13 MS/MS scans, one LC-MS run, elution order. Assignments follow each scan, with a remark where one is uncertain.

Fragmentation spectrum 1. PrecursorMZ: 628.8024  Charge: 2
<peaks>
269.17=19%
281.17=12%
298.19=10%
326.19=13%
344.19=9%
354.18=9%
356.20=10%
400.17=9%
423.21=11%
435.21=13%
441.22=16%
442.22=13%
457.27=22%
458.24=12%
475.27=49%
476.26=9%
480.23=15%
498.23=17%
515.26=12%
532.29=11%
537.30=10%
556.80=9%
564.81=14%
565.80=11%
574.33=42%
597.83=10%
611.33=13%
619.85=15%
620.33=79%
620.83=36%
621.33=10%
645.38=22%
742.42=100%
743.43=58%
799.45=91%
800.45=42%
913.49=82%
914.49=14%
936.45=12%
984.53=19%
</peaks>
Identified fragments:
  326.19 b5-H2O
  344.19 b5
  400.17 y8++
  441.22 b6-NH3
  457.27 y4-H2O or y9++
  475.27 y4
  476.26 y4 isotope
  498.23 b7-NH3
  515.26 b7
  564.81 y12++
  574.33 y5
  619.85 parent-H2O++
  645.38 y6
  742.42 y7
  743.43 y7 isotope
  799.45 y8
  800.45 y8 isotope
  913.49 y9
  914.49 y9 isotope
  984.53 y10
Peptide call: GAGSANGPAVNEGR, probability 99%

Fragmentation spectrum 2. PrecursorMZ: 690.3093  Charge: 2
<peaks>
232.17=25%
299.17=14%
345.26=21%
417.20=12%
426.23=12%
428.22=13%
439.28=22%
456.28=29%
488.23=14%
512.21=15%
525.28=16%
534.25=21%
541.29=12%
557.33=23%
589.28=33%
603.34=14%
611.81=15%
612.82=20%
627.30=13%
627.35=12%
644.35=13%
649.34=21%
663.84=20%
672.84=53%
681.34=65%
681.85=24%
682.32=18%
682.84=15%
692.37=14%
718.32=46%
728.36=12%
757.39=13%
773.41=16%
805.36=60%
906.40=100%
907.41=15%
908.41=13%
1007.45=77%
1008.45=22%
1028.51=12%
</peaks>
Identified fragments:
  232.17 a3
  345.26 a4
  417.20 y3
  456.28 b5-H2O
  488.23 y4
  557.33 b6-H2O
  589.28 y5
  644.35 b7-H2O
  681.34 parent-H2O++
  718.32 y6
  773.41 b8-H2O
  805.36 y7
  906.40 y8
  907.41 y8 isotope
  1007.45 y9
  1008.45 y9 isotope
Peptide call: TGTLTTSETAHNM[+15.9949], probability 99%

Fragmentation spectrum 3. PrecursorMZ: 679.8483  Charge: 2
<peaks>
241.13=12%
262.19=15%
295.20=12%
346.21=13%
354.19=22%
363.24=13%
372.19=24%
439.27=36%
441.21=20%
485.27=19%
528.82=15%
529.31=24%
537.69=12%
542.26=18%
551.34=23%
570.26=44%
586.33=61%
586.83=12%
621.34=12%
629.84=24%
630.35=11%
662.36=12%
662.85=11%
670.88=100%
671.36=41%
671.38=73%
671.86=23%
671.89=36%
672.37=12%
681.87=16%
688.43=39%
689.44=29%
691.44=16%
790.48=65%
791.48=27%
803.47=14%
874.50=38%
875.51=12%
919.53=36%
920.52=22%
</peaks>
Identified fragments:
  241.13 b2-NH3
  354.19 b3-H2O
  372.19 b3
  485.27 b4
  551.34 y10++
  670.88 parent-H2O++
  688.43 y6
  803.47 y7
  874.50 y8
  875.51 y8 isotope
Peptide call: EQNIADGVEQKK, probability 90%

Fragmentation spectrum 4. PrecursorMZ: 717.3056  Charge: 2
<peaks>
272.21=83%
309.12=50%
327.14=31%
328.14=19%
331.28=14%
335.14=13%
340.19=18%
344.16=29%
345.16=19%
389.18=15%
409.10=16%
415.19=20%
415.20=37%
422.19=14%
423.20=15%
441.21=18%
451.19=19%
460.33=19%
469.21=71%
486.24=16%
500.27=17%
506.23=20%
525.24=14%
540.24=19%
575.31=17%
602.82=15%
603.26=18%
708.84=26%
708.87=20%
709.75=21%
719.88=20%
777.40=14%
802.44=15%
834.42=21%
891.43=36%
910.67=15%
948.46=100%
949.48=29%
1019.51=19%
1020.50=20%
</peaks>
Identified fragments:
  272.21 y2
  327.14 b3-NH3
  344.16 b3
  415.20 b4
  469.21 b5-NH3
  486.24 b5
  525.24 b6-H2O
  602.82 y12++
  777.40 y6
  834.42 y7
  891.43 y8
  948.46 y9
  949.48 y9 isotope
  1019.51 y10
Peptide call: DNNAAGGGEFNDPR, probability 99%

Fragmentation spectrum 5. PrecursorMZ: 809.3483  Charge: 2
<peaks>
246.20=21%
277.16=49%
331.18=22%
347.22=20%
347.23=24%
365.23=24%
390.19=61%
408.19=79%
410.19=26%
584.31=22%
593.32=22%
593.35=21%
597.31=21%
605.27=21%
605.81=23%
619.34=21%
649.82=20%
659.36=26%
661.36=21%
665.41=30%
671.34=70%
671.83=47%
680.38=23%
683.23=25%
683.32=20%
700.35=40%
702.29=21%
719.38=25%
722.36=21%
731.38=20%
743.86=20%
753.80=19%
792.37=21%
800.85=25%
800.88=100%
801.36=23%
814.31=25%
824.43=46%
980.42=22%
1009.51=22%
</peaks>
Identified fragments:
  277.16 y3
  347.23 b3-H2O
  365.23 b3
  390.19 y4-H2O
  408.19 y4
  593.32 b5
  605.81 b12++
  619.34 y6-NH3
  671.34 b13++
  680.38 b6
  719.38 b7-H2O
  824.43 b8
Peptide call: HQVDLSGSGTNNMGSN, probability 85%

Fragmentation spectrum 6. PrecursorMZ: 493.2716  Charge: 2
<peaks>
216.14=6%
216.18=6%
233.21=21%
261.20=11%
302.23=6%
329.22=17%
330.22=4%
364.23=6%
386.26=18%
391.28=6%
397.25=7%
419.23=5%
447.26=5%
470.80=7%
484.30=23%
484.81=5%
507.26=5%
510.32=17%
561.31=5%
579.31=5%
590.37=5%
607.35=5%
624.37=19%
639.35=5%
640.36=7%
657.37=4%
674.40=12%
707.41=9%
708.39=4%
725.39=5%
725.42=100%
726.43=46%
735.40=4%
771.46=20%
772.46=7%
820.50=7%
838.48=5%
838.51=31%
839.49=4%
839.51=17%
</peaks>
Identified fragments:
  216.14 y2-H2O
  233.21 a2
  261.20 b2
  397.25 y3
  484.30 parent-H2O++
  510.32 y4
  607.35 y5-NH3
  624.37 y5
  707.41 y6-H2O
  725.42 y6
  726.43 y6 isotope
  735.40 b6-NH3
  820.50 y7-H2O
  838.51 y7
  839.51 b7
Peptide call: FLTNLYSK, probability 99%

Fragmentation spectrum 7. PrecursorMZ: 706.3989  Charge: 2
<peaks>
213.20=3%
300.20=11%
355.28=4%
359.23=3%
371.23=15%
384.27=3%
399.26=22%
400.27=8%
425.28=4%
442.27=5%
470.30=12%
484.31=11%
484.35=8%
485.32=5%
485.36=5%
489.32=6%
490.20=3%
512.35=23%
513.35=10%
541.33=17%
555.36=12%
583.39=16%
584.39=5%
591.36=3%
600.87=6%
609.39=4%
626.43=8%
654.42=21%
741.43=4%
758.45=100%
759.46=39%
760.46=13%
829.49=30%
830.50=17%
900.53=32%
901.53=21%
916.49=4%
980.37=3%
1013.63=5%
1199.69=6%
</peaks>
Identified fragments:
  213.20 b2
  371.23 a4
  384.27 y3-H2O
  399.26 b4
  400.27 b4 isotope
  484.31 a5
  489.32 y4
  512.35 b5
  513.35 b5 isotope
  555.36 a6
  583.39 b6
  584.39 b6 isotope
  591.36 y12-H2O++
  626.43 a7
  654.42 b7
  741.43 y7-NH3
  758.45 y7
  759.46 y7 isotope
  829.49 y8
  830.50 y8 isotope
  900.53 y9
  901.53 y9 isotope
  1013.63 y10
  1199.69 y12
Peptide call: VIADLAAPATSINR, probability 90%

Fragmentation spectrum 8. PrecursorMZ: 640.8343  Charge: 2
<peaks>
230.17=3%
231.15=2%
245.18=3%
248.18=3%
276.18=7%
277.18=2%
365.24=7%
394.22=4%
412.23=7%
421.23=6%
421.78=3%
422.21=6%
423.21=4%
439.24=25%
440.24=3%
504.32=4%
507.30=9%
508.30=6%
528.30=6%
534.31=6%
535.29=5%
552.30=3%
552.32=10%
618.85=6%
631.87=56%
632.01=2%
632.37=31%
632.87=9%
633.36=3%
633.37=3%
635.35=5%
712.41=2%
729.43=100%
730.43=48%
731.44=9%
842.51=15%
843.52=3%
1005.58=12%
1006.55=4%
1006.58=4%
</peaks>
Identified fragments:
  245.18 y2-NH3
  248.18 a2
  276.18 b2
  365.24 y6++
  421.23 b3-H2O
  421.78 y7++
  422.21 b3-NH3
  439.24 b3
  440.24 b3 isotope
  504.32 y4
  534.31 b4-H2O
  552.32 b4
  631.87 parent-H2O++
  632.37 y5
  712.41 y6-NH3
  729.43 y6
  730.43 y6 isotope
  842.51 y7
  843.52 y7 isotope
  1005.58 y8
  1006.55 y8 isotope
Peptide call: QFYIPQEISR, probability 99%

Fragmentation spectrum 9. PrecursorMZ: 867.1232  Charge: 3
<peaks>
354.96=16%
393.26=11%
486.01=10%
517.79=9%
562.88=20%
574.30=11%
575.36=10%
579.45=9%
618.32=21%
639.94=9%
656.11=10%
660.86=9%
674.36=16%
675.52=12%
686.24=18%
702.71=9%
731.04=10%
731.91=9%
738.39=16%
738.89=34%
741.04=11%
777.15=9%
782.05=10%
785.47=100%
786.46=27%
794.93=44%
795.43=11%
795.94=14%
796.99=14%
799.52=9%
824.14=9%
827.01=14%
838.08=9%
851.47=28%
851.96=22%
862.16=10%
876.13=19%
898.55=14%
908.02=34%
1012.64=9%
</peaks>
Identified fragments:
  393.26 y7++
  562.88 y10++
  574.30 b11++
  738.39 b14++
  785.47 y7
  786.46 y7 isotope
  794.93 b15++
  851.47 b16++
  898.55 y8
  908.02 b17++
Peptide call: NHPVPNTSNADSLQIIIPQSQLGR, probability 90%

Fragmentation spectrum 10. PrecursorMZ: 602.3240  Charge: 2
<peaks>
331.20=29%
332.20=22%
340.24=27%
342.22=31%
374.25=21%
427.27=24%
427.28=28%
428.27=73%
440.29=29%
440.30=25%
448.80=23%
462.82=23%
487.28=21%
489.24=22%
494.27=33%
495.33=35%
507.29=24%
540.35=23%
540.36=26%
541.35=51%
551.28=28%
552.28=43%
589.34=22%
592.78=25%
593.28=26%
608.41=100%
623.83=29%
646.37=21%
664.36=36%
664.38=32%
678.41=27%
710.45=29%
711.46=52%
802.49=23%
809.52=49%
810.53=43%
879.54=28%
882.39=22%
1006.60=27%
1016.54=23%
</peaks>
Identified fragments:
  427.28 b5
  494.27 y5
  540.36 b6
  551.28 y6
  593.28 parent-H2O++
  646.37 y7-H2O
  664.36 y7
  710.45 b8
  809.52 b9
  879.54 b10-NH3
  1016.54 y11-NH3
Peptide call: LGANAILGVSM[+15.9949]AA, probability 80%

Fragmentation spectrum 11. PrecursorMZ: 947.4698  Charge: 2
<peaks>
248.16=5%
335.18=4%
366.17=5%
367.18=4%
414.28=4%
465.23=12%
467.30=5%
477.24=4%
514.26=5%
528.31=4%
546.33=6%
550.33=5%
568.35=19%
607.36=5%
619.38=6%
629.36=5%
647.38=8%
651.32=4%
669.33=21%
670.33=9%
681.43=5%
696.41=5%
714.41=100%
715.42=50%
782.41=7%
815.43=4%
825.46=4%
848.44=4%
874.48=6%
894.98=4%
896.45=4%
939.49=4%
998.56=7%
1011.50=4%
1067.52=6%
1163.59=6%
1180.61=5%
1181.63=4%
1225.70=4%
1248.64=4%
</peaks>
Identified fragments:
  248.16 y3
  366.17 b3
  414.28 y5-H2O
  465.23 b4
  528.31 y7-H2O
  546.33 y7
  651.32 b6-H2O
  669.33 b6
  670.33 b6 isotope
  696.41 y9-H2O
  714.41 y9
  715.42 y9 isotope
  782.41 b7
  896.45 b8
  998.56 y12
  1067.52 b10
  1163.59 b11-NH3
  1180.61 b11
  1181.63 b11 isotope
  1225.70 y14
Peptide call: SDYVGFINNGIPAGGIATGA, probability 90%

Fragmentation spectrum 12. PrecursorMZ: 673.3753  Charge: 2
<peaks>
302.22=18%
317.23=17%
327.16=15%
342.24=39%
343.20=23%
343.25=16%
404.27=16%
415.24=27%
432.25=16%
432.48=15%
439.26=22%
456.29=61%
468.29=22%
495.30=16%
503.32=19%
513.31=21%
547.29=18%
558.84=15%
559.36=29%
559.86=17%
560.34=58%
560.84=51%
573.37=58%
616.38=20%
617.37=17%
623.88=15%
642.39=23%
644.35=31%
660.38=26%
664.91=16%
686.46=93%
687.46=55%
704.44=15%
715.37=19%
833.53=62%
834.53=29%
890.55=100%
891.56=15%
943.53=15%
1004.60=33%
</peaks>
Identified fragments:
  342.24 b3
  439.26 b4-NH3
  456.29 b4
  495.30 b5-H2O
  513.31 b5
  559.36 y10++
  573.37 y5
  642.39 b6-H2O
  660.38 b6
  686.46 y6
  687.46 y6 isotope
  833.53 y7
  834.53 y7 isotope
  890.55 y8
  891.56 y8 isotope
  1004.60 y9
Peptide call: LDLNGFLNAIQK, probability 99%

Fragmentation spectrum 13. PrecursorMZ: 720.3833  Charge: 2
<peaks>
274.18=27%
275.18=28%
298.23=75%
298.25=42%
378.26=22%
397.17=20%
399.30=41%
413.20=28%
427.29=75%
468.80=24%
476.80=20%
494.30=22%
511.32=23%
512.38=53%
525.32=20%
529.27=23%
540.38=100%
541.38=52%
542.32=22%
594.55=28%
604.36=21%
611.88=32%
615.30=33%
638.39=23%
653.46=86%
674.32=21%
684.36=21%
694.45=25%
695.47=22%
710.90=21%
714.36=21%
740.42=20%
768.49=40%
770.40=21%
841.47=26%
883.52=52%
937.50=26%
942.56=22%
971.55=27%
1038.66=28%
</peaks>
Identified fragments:
  274.18 y3
  298.23 b3
  399.30 a4
  427.29 b4
  512.38 a5
  540.38 b5
  653.46 b6
  768.49 b7
  883.52 b8
  942.56 a9
Peptide call: ALLELLDDSPVTPG, probability 98%

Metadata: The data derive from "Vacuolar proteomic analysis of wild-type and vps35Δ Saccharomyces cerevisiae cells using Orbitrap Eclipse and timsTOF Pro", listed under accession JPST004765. The sample was obtained from Saccharomyces cerevisiae. The digest was prepared with trypsin. Fragments were measured at unit resolution, so match them within 0.5 m/z.